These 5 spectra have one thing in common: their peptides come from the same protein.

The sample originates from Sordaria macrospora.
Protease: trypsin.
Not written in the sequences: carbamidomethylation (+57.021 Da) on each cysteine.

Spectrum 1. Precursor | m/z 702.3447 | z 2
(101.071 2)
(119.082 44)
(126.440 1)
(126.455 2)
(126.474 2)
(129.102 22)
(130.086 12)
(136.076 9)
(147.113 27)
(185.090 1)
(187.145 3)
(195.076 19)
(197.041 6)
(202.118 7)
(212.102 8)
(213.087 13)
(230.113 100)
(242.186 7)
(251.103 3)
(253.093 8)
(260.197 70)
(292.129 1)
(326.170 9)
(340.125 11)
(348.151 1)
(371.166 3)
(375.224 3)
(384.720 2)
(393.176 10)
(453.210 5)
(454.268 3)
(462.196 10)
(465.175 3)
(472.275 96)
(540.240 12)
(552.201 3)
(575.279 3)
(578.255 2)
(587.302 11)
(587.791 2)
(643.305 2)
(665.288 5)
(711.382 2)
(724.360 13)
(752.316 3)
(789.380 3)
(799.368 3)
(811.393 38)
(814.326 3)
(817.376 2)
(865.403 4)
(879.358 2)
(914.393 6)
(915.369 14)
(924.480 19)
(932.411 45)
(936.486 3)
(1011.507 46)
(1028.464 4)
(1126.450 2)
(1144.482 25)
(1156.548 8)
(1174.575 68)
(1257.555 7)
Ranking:
1. TQYSLSHDPDLK - 99%
Assigned peaks:
y1+: 147.11
y2+: 260.20
y3+: 375.22
y4+: 472.28
y5+: 587.30
y6+: 724.36
y7+: 811.39
y8+: 924.48
y9+: 1011.51
y10+: 1174.58
y10++: 587.79
b2+: 230.11
b3+: 393.18
b7+: 817.38
b8+: 932.41
b10+: 1144.48
y1-H2O+: 129.10
y1-NH3+: 130.09
y2-H2O+: 242.19
y4-H2O+: 454.27
y10-H2O+: 1156.55
y11-NH3++: 643.31
b2-H2O+: 212.10
b2-NH3+: 213.09
b4-H2O+: 462.20
b5-H2O+: 575.28
b7-H2O+: 799.37
b8-H2O+: 914.39
a2+: 202.12
int. YS: 251.10
int. HD: 253.09
int. QY: 292.13
int. PDL: 326.17
int. SHD: 340.13
int. LSHD: 453.21
int. HDPD: 465.18
imm(Q): 101.07
imm(Y): 136.08

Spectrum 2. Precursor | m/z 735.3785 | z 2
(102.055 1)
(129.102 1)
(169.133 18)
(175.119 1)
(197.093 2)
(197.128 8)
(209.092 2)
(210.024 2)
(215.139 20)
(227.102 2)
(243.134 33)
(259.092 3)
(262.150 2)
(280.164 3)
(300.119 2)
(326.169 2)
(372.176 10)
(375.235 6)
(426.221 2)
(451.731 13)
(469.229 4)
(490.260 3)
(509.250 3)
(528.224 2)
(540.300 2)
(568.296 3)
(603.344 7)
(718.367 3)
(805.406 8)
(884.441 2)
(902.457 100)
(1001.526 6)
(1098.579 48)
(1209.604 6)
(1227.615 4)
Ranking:
1. LEEPVPSDIDISR - 99%
Assigned peaks:
y1+: 175.12
y2+: 262.15
y3+: 375.24
y4+: 490.26
y5+: 603.34
y6+: 718.37
y7+: 805.41
y8+: 902.46
y8++: 451.73
y9+: 1001.53
y10+: 1098.58
y11+: 1227.62
b2+: 243.13
b3+: 372.18
b4+: 469.23
b5+: 568.30
y8-H2O+: 884.44
y11-H2O+: 1209.60
a2+: 215.14
a5+: 540.30
int. PV-CO: 169.13
int. PV: 197.13
int. EP-H2O: 209.09
int. EP: 227.10
int. EE: 259.09
int. PSD: 300.12
int. EPV: 326.17
imm(E): 102.06

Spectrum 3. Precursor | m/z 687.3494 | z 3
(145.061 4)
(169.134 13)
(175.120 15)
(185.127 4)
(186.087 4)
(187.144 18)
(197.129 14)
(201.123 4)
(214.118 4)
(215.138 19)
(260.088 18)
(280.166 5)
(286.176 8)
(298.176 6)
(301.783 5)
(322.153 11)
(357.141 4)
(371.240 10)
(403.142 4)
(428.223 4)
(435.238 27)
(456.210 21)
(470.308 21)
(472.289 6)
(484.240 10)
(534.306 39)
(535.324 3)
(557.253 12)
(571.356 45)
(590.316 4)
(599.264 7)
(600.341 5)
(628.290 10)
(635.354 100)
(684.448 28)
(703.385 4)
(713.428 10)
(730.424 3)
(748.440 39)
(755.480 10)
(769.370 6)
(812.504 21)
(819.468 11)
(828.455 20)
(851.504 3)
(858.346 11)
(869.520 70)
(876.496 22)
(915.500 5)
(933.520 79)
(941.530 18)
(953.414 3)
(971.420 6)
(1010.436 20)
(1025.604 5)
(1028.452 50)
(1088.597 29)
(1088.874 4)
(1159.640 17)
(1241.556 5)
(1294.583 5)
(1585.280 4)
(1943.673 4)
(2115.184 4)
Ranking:
1. SGDPVTADDLGVGGALTVLM(ox)R - 99%
Assigned peaks:
y1+: 175.12
y2+: 322.15
y3+: 435.24
y4+: 534.31
y5+: 635.35
y6+: 748.44
y7+: 819.47
y8+: 876.50
y9+: 933.52
b2+: 145.06
b3+: 260.09
b4+: 357.14
b5+: 456.21
b6+: 557.25
b7+: 628.29
b9+: 858.35
b10+: 971.42
b11+: 1028.45
b14+: 1241.56
y3-CH4SO+: 371.24
y4-CH4SO+: 470.31
y5-CH4SO+: 571.36
y6-H2O+: 730.42
y7-CH4SO+: 755.48
y9-CH4SO+: 869.52
y9-H2O+: 915.50
y11-CH4SO+: 1025.60
b10-H2O+: 953.41
b11-H2O+: 1010.44
b15-H2O+: 1294.58
int. PV-CO: 169.13
int. AL: 185.13
int. GGA: 186.09
int. PV: 197.13
int. VT: 201.12
int. GVG: 214.12
int. PVT-H2O: 280.17
int. PVT: 298.18
int. PVTAD: 484.24
int. PVTADD: 599.26
Likely also present: TLAFLDIQPLSR, charge 2, m/z 687.39; its peaks: b2+ 215.14, b3+ 286.18, y4+ 472.29, y6+ 713.43, y7+ 828.46, y10+ 1159.64

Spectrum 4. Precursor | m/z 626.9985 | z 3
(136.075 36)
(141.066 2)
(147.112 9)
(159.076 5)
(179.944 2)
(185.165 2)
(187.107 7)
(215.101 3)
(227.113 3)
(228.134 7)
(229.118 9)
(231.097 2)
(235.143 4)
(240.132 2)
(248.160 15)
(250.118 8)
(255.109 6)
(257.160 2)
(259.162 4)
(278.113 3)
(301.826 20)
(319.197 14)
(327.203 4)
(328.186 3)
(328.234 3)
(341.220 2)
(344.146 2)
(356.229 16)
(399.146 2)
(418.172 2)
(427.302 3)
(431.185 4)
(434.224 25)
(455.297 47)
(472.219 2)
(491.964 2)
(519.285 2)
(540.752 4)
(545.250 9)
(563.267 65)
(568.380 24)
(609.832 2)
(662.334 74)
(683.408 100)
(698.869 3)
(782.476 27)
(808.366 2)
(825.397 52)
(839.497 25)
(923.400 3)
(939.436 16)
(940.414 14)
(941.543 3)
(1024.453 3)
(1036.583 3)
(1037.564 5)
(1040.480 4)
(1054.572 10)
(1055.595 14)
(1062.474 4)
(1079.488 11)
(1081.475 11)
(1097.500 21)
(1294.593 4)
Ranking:
1. KGAVVIDVGTNYVEDATK - 99%
Assigned peaks:
y1+: 147.11
y2+: 248.16
y3+: 319.20
y4+: 434.22
y5+: 563.27
y6+: 662.33
y7+: 825.40
y8+: 939.44
y9+: 1040.48
y10+: 1097.50
b3+: 257.16
b4+: 356.23
b5+: 455.30
b6+: 568.38
b7+: 683.41
b8+: 782.48
b9+: 839.50
y5-H2O+: 545.25
y7-NH3+: 808.37
y10-H2O+: 1079.49
b3-NH3+: 240.13
b11-H2O+: 1036.58
b11-NH3+: 1037.56
b11-NH3++: 519.29
a4+: 328.23
a5+: 427.30
int. GT-H2O: 141.07
int. GT: 159.08
int. DV-CO: 187.11
int. DV: 215.10
int. GAV: 228.13
int. ID: 229.12
int. NY-CO: 250.12
int. NY: 278.11
int. GAVV: 327.20
int. VID: 328.19
int. VED: 344.15
imm(Y): 136.08

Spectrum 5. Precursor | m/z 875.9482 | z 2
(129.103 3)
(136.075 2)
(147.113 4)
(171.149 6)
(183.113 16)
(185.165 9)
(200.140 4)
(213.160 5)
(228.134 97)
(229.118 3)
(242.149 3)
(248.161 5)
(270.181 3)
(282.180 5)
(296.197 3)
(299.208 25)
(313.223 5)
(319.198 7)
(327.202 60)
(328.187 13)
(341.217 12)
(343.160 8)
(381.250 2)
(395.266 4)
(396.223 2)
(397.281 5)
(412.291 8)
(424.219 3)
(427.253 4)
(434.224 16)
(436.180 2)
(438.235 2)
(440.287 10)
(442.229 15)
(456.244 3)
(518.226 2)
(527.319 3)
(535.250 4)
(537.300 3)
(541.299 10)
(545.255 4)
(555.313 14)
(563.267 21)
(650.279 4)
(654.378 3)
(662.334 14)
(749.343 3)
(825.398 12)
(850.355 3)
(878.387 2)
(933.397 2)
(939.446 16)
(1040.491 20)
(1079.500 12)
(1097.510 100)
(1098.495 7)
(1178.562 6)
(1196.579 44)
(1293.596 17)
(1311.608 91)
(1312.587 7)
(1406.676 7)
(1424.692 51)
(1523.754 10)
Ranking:
1. GAVVIDVGTNYVEDATK - 99%
Assigned peaks:
y1+: 147.11
y2+: 248.16
y3+: 319.20
y4+: 434.22
y5+: 563.27
y6+: 662.33
y7+: 825.40
y8+: 939.45
y9+: 1040.49
y10+: 1097.51
y11+: 1196.58
y12+: 1311.61
y13+: 1424.69
y14+: 1523.75
b3+: 228.13
b4+: 327.20
b5+: 440.29
b6+: 555.31
b7+: 654.38
y1-H2O+: 129.10
y5-H2O+: 545.26
y10-H2O+: 1079.50
y11-H2O+: 1178.56
y12-H2O+: 1293.60
y13-H2O+: 1406.68
b6-H2O+: 537.30
a3+: 200.14
a4+: 299.21
a5+: 412.29
a6+: 527.32
int. VI-CO: 185.17
int. VI: 213.16
int. ID: 229.12
int. AVV: 270.18
int. VID: 328.19
int. VVID: 427.25
int. GTNY: 436.18
imm(Y): 136.08

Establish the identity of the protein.
C-1-tetrahydrofolate synthase, cytoplasmic (SMACR_06300, A0A8S9A023).

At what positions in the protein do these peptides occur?
KGAVVIDVGTNYVEDATK (434-451), GAVVIDVGTNYVEDATK (435-451), LEEPVPSDIDISR (515-527), SGDPVTADDLGVGGALTVLMR (799-819), TQYSLSHDPDLK (1082-1093).

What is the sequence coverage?
Sequence coverage is 6% (64 of 1150 residues).